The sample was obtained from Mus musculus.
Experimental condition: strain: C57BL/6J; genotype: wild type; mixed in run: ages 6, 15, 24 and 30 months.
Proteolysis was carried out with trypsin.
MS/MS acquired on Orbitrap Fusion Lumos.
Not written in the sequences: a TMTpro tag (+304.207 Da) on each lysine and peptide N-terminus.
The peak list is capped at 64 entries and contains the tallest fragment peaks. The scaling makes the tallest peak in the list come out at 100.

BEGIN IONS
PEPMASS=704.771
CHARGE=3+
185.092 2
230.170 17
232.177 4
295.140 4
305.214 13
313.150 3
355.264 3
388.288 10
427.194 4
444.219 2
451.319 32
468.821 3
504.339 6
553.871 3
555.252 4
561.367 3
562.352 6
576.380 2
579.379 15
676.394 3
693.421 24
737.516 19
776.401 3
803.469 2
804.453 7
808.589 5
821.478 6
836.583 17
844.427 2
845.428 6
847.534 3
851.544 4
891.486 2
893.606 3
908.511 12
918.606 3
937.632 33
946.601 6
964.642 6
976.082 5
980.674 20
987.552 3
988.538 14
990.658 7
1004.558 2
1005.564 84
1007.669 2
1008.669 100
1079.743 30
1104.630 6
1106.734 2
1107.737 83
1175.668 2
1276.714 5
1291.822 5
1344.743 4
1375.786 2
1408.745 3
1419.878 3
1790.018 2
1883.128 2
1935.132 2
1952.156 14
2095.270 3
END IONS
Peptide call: KVTAVPSQNQK [near certain]
Chemical formula: C75[13C]21H165N19[15N]6O26; Calculated mass: 2111.2884 Da; Backbone bonds with an ion: 10 of 10; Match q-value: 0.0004; Source protein: Transmembrane protein 214 (Tmem214, Q8BM55); Protein positions: 94-104; Taxon: Mus musculus; Measured neutral mass: 2111.291 Da; Residues the ladder does not order: none
Fragment ions: {"y1": 451.319, "y2": 579.379, "y3": 693.421, "y4": 821.478, "y5": 908.511, "y6": 1005.564, "y7": 1104.630, "y8": 1175.668, "y9": 1276.714, "y10": 1375.786, "b1": 737.516, "b2": 836.583, "b3": 937.632, "b4": 1008.669, "b5": 1107.737, "b7": 1291.822, "b8": 1419.878, "y2-H2O": 561.367, "y2-NH3": 562.352, "y3-NH3": 676.394, "y4-H2O": 803.469, "y4-NH3": 804.453, "y5-NH3": 891.486, "y6-H2O": 987.552, "y6-NH3": 988.538, "b4-H2O": 990.658, "a2": 808.589, "a4": 980.674, "a5": 1079.743, "internal PS": 185.092, "internal PSQ-H2O": 295.140, "internal PSQ": 313.150, "internal PSQN": 427.194, "internal PSQNQ": 555.252, "whole tag": 305.214}